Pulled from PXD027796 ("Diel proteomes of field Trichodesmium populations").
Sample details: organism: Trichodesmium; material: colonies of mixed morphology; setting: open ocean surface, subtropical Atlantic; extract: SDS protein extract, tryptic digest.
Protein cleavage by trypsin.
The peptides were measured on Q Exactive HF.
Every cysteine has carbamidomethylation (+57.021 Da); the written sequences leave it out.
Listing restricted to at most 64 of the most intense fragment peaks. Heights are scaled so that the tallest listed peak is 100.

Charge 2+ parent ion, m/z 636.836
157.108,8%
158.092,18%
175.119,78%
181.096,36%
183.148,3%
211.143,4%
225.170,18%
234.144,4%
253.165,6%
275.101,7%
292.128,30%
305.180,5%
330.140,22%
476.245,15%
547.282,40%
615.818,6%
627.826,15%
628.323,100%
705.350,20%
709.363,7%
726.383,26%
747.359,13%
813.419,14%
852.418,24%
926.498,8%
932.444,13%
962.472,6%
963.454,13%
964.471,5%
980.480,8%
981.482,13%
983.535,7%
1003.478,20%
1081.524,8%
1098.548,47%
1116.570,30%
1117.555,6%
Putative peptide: RLAGQAESLGDR
Match probability: 0.99
Runners-up: -
Modified residues: none
Formula: C51H89N19O19
Calculated mass: 1271.6582 Da
Explained intensity: 68%
Interpreted peaks: y1-H2O = 157.108 | y1-NH3 = 158.092 | y1 = 175.119 | b2-NH3 = 253.165 | y3-NH3 = 330.140 | y5 = 547.282 | p-H2O(2+) = 627.826 | p-NH3(2+) = 628.323 | b7-NH3 = 709.363 | b7 = 726.383 | y7 = 747.359 | b8 = 813.419 | b9 = 926.498 | y9 = 932.444 | b10 = 983.535 | y10 = 1003.478 | b11-NH3 = 1081.524 | b11 = 1098.548 | y11 = 1116.570
Probable co-eluting peptide: YQQFGTAGNASK (2+, m/z 636.30): y2 = 234.144 | b2 = 292.128 | y3 = 305.180 | y5 = 476.245 | y8 = 705.350 | y9 = 852.418 | y10 = 980.480